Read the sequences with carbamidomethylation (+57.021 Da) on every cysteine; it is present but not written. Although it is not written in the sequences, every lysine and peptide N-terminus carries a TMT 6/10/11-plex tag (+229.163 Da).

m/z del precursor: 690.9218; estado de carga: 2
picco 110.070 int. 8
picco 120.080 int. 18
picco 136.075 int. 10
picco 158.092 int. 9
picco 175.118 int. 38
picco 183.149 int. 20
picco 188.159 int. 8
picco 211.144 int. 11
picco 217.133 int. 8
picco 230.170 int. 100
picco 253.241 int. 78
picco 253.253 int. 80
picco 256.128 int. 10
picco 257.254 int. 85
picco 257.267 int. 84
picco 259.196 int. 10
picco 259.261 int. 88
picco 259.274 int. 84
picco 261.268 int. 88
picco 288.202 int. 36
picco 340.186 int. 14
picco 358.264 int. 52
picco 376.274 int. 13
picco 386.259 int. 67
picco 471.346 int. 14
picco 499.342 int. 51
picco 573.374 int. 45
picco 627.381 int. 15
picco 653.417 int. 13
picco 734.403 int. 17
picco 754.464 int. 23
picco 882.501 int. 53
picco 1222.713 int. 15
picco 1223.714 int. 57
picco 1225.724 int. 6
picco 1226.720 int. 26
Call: GVIPGTPIEIR
Assignment confidence: confident
Other possibilities: n/a
PTMs: only the fixed ones; Elemental formula: C60[13C]4H110N15[15N]O17; Theoretical neutral mass: 1379.8339 Da; Backbone bonds with an ion: 6 of 10; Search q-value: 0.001; Protein match: protein-tyrosine-phosphatase (MGAL_10B051823, A0A8B6D552); Position in protein: 257-267; Protein's organism: Mytilus galloprovincialis; Order not shown by the fragments: G1-V2, P4-G5, P7-E9
Peak identities:
picco 110.070 int. 8 n/a
picco 120.080 int. 18 n/a
picco 136.075 int. 10 n/a
picco 158.092 int. 9 y1-NH3
picco 175.118 int. 38 y1
picco 183.149 int. 20 n/a
picco 188.159 int. 8 n/a
picco 211.144 int. 11 n/a
picco 217.133 int. 8 n/a
picco 230.170 int. 100 tag ion
picco 253.241 int. 78 n/a
picco 253.253 int. 80 n/a
picco 256.128 int. 10 int(PGT)
picco 257.254 int. 85 n/a
picco 257.267 int. 84 n/a
picco 259.196 int. 10 a1
picco 259.261 int. 88 n/a
picco 259.274 int. 84 n/a
picco 261.268 int. 88 n/a
picco 288.202 int. 36 y2
picco 340.186 int. 14 int(PIE)
picco 358.264 int. 52 a2
picco 376.274 int. 13 n/a
picco 386.259 int. 67 b2
picco 471.346 int. 14 a3
picco 499.342 int. 51 b3
picco 573.374 int. 45 n/a
picco 627.381 int. 15 y5
picco 653.417 int. 13 b5
picco 734.403 int. 17 n/a
picco 754.464 int. 23 b6
picco 882.501 int. 53 y8
picco 1222.713 int. 15 n/a
picco 1223.714 int. 57 n/a
picco 1225.724 int. 6 n/a
picco 1226.720 int. 26 n/a

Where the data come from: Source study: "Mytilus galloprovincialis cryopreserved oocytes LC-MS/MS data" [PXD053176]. The sample is from Mytilus galloprovincialis. Sample conditions: material: oocytes; multiplexed conditions: seawater control, DMSO 1.5 M, ethylene glycol 1.5 M, each cryoprotectant with flash freezing or monitored slow freezing; fraction: 5. Protease for the digest: trypsin. These spectra were measured on LTQ Orbitrap Elite.